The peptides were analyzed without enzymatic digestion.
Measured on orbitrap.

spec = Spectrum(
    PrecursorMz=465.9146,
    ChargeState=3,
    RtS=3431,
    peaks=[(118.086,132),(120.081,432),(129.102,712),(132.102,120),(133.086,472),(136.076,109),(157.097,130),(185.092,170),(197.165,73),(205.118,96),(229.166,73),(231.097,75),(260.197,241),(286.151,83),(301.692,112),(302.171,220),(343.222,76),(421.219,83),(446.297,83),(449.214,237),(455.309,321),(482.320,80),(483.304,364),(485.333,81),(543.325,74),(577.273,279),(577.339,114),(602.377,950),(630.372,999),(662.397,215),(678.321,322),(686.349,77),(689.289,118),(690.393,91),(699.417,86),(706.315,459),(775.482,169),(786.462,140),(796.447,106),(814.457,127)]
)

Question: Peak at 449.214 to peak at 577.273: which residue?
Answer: The gap amounts to 128.059; the matching residue is glutamine (Q) at residue mass 128.059.

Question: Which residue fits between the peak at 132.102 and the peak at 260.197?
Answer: Peak-to-peak difference 128.095; matches lysine (K), residue mass 128.095.

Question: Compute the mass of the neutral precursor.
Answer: 1394.722 Da, found by subtracting 1.00728 from the m/z and multiplying the difference by 3.

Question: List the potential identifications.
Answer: REYQELMSVKL 99%

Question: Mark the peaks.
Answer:
132.102 → y1
136.076 → imm(Y)
260.197 → y2
286.151 → b2
421.219 → a3
446.297 → y4
449.214 → b3
577.273 → b4
577.339 → y5
678.321 → a5
689.289 → b5-NH3
706.315 → b5

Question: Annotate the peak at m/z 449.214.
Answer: The peak at m/z 449.214 is b3: the first 3 residues (REY), charge 1+.

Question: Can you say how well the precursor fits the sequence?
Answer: Calc. m/z 465.9149, error -0.6 ppm.

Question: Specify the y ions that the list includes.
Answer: y1, y2, y4 and y5.